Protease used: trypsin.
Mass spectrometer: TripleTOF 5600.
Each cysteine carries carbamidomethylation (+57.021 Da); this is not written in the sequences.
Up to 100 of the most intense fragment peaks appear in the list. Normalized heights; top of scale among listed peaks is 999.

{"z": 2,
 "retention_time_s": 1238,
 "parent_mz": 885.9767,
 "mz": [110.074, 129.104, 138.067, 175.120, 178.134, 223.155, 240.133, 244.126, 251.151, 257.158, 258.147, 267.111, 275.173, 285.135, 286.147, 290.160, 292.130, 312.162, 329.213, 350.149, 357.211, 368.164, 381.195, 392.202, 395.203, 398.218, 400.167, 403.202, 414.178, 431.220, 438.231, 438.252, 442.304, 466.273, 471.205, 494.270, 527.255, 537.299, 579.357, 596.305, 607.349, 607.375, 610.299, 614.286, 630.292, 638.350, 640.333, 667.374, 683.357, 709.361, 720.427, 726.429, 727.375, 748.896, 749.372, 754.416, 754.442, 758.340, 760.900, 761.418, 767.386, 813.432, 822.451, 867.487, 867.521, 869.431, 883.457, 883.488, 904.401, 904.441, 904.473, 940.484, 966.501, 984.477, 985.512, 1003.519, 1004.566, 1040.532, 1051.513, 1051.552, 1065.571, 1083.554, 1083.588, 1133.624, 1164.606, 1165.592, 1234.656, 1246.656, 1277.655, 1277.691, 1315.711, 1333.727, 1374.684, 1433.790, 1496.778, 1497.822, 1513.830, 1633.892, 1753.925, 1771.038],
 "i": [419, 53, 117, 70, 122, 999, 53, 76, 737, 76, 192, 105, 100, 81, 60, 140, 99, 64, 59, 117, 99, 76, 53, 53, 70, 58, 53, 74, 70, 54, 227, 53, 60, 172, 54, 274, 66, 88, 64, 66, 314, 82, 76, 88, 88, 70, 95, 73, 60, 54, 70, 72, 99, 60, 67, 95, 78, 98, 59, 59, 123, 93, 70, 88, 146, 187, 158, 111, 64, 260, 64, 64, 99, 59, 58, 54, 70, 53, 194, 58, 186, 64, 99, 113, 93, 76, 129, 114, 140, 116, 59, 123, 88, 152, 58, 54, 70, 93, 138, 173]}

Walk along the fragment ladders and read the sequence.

Charge 2+ and m/z 885.9767 put the neutral mass of the precursor at 1769.939 Da.

The y ions, taken from the C-terminus, build up from water plus a proton (19.018):
y2 275.173: +256.155 = perhaps K + Q (order unknown)
y3 438.231: +163.058 = Y
y4 537.299: +99.068 = V
y5 638.350: +101.051 = T
y6 767.386: +129.036 = E
y7 904.441: +137.055 = H
y8 1051.513: +147.072 = F
y9 1164.606: +113.093 = L/I
y10 1277.691: +113.085 = L/I
y ion 1433.790: +156.099 = perhaps R, or G + V (order unknown)
y ion 1633.892: +200.102 = perhaps L/I + S, or T + V (order unknown)
Intact peptide (MH+) less the final y ion: 137.05 = H

The b-ion series, read from the N-terminus, with a start of 1.007 (one proton):
b2 251.151: +250.144 = perhaps H + L/I (order unknown)
b4 395.203: +144.052 = perhaps G + S (order unknown)
b5 494.270: +99.067 = V
b6 607.349: +113.079 = L/I
b7 720.427: +113.078 = L/I
b9 1004.566: +284.139 = perhaps F + H (order unknown)
b10 1133.624: +129.058 = E
b11 1234.656: +101.032 = T
b12 1333.727: +99.071 = V
b13 1496.778: +163.051 = Y
What remains between the final b ion and the whole peptide (MH+, less water)? 256.16 = perhaps K + Q (order unknown)

Between the cleavages of b 251.151 and y 1633.892, by the precursor mass: 113.09 = L/I
Between the cleavages of b 251.151 and y 1433.790, by the precursor mass: 87.01 = S
Between the cleavages of b 395.203 and y 1433.790, by the precursor mass: 57.04 = G

Together the steps give HLSGVLLFHETVY[gap 256.155], with each open stretch written as its mass. L is written for L/I.

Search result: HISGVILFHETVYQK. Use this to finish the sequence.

QK weighs 256.154, for the gap of 256.155.
Its calculated mass is 1769.946 Da, and the precursor gives 1769.939.

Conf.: confident
Ions assigned: {"110.074": "imm. H", "223.155": "a2", "251.151": "b2", "258.147": "y2-NH3", "267.111": "int(HE)", "275.173": "y2", "285.135": "int(FH)", "292.130": "int(YQ)", "357.211": "int(ISGV)", "395.203": "b4", "398.218": "int(LFH)", "414.178": "int(FHE)", "438.231": "y3", "466.273": "a5", "494.270": "b5", "537.299": "y4", "579.357": "a6", "607.349": "b6", "638.350": "y5", "667.374": "b12 2+", "720.427": "b7", "748.896": "b13 2+", "749.372": "y6-H2O", "760.900": "y13 2+", "767.386": "y6", "867.521": "b8", "904.441": "y7", "1004.566": "b9", "1051.513": "y8", "1133.624": "b10", "1164.606": "y9", "1234.656": "b11", "1277.691": "y10", "1315.711": "b12-H2O", "1333.727": "b12", "1433.790": "y12", "1496.778": "b13", "1633.892": "y14"}